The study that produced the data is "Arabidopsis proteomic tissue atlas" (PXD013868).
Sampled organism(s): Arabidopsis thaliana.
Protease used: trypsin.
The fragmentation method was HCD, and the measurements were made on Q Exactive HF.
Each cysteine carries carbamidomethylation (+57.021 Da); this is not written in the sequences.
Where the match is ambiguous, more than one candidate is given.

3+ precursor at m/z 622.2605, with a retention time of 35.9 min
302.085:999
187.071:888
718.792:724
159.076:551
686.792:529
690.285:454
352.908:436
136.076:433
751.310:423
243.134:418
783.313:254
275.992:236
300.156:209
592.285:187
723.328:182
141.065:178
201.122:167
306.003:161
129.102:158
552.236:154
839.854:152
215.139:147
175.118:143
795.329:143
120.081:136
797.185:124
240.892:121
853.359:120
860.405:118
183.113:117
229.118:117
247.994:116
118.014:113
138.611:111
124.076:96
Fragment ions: {"175.118": "y1", "592.285": "y5", "723.328": "y6", "552.236": "y10++", "690.285": "y12++", "718.792": "y13++", "783.313": "y14++", "839.854": "y15++", "187.071": "b2", "300.156": "b3", "686.792": "y13-CH4SO++", "751.310": "y14-CH4SO++", "159.076": "a2", "215.139": "int. EL-CO", "243.134": "int. EL"}
Hits:
1) GELEGEM(ox)GDAHMAM(ox)QAR (0.95)
Modified residues: oxidation on M7 and oxidation on M14 | Chemical formula: C72H117N23O29S3 | Cleavages seen: 8 of 16 | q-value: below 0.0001 | Residues whose order the peaks leave open: G1-E2, E6-M7, G8-H11, A13-A16